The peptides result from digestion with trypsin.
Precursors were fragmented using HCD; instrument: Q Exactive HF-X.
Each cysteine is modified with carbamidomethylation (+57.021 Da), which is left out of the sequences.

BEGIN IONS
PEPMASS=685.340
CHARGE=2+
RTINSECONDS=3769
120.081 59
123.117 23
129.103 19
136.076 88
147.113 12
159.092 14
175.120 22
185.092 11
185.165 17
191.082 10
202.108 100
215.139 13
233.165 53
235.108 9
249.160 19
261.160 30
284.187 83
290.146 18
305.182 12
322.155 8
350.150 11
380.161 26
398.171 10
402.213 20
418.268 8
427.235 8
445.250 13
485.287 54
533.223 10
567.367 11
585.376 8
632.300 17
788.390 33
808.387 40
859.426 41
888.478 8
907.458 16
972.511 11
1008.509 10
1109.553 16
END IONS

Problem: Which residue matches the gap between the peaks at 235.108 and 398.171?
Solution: A gap of 163.063 fits tyrosine (Y), residue mass 163.063.

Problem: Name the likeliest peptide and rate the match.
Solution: FSYIAGVVGADDR [0.99]

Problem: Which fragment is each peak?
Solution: immonium F 120.081, immonium Y 136.076, y1 175.120, b2 235.108, y2 290.146, b3-H2O 380.161, b3 398.171, y6 632.300, y8 788.390, y9 859.426, y10 972.511
Likely also present: FLTTVGSMDIASK (2+, m/z 685.35): y1 147.113, b2 261.160, y3 305.182, y4 418.268, y8 808.387, y9 907.458, y10 1008.509, y11 1109.553